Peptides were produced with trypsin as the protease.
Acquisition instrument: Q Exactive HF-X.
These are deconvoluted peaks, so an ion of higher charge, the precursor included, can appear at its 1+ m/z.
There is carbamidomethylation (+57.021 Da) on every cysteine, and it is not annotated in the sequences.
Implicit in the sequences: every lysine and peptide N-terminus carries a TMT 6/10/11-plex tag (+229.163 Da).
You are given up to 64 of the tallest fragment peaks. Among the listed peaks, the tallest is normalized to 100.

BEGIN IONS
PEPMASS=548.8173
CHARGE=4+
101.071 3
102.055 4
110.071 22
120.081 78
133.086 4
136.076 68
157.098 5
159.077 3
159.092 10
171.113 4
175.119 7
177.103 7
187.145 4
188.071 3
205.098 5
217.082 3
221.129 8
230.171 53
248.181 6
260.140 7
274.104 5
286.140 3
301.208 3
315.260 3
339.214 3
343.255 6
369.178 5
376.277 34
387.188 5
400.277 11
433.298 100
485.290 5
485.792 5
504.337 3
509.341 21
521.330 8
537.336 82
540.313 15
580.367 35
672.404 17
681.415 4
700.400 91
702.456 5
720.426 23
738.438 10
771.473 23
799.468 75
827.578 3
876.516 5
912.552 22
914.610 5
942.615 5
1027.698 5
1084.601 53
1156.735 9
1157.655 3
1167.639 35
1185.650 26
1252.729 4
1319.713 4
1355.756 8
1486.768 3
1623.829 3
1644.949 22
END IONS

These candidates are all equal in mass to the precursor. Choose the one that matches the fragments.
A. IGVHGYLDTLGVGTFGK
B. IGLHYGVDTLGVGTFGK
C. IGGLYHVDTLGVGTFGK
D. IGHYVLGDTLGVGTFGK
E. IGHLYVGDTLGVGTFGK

IGHYVLGDTLGVGTFGK (D). The b and y ions that match come to 11 for A, 11 for B, 11 for C, 15 for D and 13 for E.

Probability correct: 99%
Matched peaks:
| m/z | ion |
|---|---|
| 376.277 | y1 |
| 433.298 | y2 |
| 580.367 | y3 |
| 681.415 | y4 |
| 738.438 | y5 |
| 343.255 | b1 |
| 400.277 | b2 |
| 537.336 | b3 |
| 700.400 | b4 |
| 799.468 | b5 |
| 912.552 | b6 |
| 485.290 | b7++ |
| 1084.601 | b8 |
| 1185.650 | b9 |
| 1355.756 | b11 |
| 720.426 | y5-H2O |
| 876.516 | y7-H2O |
| 1167.639 | b9-H2O |
| 315.260 | a1 |
| 509.341 | a3 |
| 672.404 | a4 |
| 771.473 | a5 |
| 1157.655 | a9 |
| 157.098 | internal-GV |
| 159.077 | internal-GT |
| 171.113 | internal-LG |
| 177.103 | internal-FG-CO |
| 205.098 | internal-FG |
| 217.082 | internal-DT |
| 274.104 | internal-GDT |
| 286.140 | internal-LGD |
| 387.188 | internal-LGDT |
| 110.071 | imm H |
| 120.081 | imm F |
| 136.076 | imm Y |
| 230.171 | intact tag |
| 485.792 | b7++ isotope |